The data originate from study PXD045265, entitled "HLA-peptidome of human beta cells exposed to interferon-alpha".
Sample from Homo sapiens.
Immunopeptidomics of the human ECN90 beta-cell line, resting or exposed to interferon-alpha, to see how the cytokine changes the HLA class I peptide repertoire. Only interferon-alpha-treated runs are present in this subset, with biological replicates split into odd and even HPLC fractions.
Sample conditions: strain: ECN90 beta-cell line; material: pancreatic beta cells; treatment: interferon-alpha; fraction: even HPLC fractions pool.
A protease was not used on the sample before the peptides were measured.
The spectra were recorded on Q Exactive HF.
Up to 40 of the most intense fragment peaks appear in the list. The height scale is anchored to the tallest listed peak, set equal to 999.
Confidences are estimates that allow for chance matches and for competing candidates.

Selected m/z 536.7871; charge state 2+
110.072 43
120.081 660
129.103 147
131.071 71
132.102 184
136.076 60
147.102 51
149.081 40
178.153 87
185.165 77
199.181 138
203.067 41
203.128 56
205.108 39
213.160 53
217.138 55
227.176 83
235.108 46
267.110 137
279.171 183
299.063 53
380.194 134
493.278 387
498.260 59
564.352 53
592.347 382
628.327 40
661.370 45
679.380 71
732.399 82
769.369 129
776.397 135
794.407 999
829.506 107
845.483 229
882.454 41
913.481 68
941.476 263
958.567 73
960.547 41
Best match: HEILVSDFL [very high]
Formula: C50H77N11O15
Calculated mass: 1071.5601 Da
Share of listed intensity explained: 73%
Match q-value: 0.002
Organism: Homo sapiens
Order taken from the database: H1-E2
Interpreted peaks:
  110.072 immonium H
  120.081 immonium F
  132.102 y1+
  185.165 internal LV-CO
  199.181 internal IL-CO
  203.067 internal SD
  213.160 internal LV
  227.176 internal IL
  267.110 b2+
  279.171 y2+
  380.194 b3+
  493.278 b4+
  564.352 a5+
  592.347 b5+
  661.370 b6-H2O+
  679.380 b6+
  776.397 b7-H2O+
  794.407 b7+
  913.481 a8+
  941.476 b8+